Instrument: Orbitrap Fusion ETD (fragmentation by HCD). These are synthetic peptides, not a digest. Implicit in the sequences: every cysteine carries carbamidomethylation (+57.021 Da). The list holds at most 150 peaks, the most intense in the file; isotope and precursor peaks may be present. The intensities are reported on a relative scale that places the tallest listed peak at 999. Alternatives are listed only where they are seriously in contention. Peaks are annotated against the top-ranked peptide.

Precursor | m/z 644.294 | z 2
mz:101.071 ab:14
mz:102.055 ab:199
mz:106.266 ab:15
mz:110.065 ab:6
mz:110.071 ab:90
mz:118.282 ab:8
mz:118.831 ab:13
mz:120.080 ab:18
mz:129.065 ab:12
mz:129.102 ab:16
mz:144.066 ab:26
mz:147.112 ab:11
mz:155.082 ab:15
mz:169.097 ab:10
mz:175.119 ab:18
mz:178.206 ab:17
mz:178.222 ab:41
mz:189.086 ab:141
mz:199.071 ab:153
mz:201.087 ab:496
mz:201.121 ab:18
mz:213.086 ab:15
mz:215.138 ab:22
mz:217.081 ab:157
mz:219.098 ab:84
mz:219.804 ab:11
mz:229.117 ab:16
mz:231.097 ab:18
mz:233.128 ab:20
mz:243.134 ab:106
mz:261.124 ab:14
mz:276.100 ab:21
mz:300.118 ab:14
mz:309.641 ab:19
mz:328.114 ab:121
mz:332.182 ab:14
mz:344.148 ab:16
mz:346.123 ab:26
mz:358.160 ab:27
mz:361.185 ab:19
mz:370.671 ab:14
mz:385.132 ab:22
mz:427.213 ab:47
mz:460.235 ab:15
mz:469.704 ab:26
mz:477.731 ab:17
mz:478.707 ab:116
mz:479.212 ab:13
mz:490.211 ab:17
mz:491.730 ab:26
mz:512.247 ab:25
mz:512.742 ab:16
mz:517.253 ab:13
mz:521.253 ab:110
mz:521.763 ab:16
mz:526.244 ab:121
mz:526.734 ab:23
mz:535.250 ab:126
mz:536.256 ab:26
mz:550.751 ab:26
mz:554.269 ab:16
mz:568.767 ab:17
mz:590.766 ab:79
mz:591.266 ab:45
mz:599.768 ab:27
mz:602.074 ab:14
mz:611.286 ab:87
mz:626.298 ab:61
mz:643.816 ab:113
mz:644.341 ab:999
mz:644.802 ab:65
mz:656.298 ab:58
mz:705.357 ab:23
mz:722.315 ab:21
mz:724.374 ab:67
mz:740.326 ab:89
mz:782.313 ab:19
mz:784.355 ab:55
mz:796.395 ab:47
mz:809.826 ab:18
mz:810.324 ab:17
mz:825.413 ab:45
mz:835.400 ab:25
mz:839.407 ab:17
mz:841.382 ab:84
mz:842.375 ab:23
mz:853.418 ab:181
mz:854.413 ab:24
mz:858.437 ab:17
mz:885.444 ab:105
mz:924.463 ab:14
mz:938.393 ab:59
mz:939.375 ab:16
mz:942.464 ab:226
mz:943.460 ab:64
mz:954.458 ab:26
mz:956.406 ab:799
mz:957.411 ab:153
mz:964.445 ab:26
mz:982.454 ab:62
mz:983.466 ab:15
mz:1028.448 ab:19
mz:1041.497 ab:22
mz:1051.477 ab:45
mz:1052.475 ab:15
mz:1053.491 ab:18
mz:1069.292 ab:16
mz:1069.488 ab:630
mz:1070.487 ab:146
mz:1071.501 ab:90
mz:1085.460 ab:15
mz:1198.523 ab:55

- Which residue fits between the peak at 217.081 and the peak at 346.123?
  Peak-to-peak difference 129.042; matches glutamate (E), residue mass 129.043.

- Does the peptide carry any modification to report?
  No, nothing to report.

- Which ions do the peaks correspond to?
  immonium Q	101.071
immonium E	102.055
internal GP	155.082
a2	189.086
b2-H2O	199.071
y2-H2O	201.087
internal DL-CO	201.121
internal TE-H2O	213.086
internal LE-CO	215.138
b2	217.081
y2	219.098
internal DL	229.117
internal TE	231.097
internal LE	243.134
b3-H2O	328.114
y3	332.182
b3	346.123
internal DLE	358.160
b4-H2O	385.132
b9-H2O(2+)	469.704
b9(2+)	478.707
b9(2+) iso1	479.212
b10-H2O(2+)	526.244
b10-NH3(2+)	526.734
b10(2+)	535.250
internal PRQGD	554.269
b11-H2O(2+)	590.766
b11-H2O(2+) iso1	591.266
b11(2+)	599.768
b6	656.298
b7	784.355
b8	841.382
b8 iso1	842.375
y8	885.444
y9-H2O	924.463
b9-H2O	938.393
b9-NH3	939.375
y9	942.464
y9 iso1	943.460
b9	956.406
b9 iso1	957.411
a10	1041.497
b10-H2O	1051.477
b10-H2O iso1	1052.475
y10-H2O	1053.491
b10	1069.488
b10 iso1	1070.487
b10 iso2	1071.501
b11	1198.523

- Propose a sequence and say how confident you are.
  DTEGPRQGDLEA
P(correct): 99%